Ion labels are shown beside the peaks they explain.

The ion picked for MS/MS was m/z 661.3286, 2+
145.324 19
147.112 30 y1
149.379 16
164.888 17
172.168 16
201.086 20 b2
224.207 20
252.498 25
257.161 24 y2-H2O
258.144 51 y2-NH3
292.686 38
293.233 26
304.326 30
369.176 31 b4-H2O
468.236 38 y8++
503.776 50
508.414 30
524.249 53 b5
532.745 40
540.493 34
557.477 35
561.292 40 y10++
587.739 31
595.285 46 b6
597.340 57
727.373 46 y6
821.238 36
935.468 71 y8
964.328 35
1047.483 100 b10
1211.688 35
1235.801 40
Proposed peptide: AESVHAHISDQK
Match confidence: very strong, 99%
Elemental formula: C55H88N18O20
Mass error: +0.3 ppm
Cleavages seen: 6 of 11
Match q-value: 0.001
Precursor neutral mass: 1320.643 Da
Residues the ladder does not order: A1-E2, S3-V4, H7-D10

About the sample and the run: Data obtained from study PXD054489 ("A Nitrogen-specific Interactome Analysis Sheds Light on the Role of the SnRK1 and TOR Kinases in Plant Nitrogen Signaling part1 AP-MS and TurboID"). The origin of the sample is Arabidopsis thaliana. Sample details: strain: PSB-D cell culture; material: cell suspension culture cells. Proteolysis was carried out with trypsin. Acquired on Q Exactive.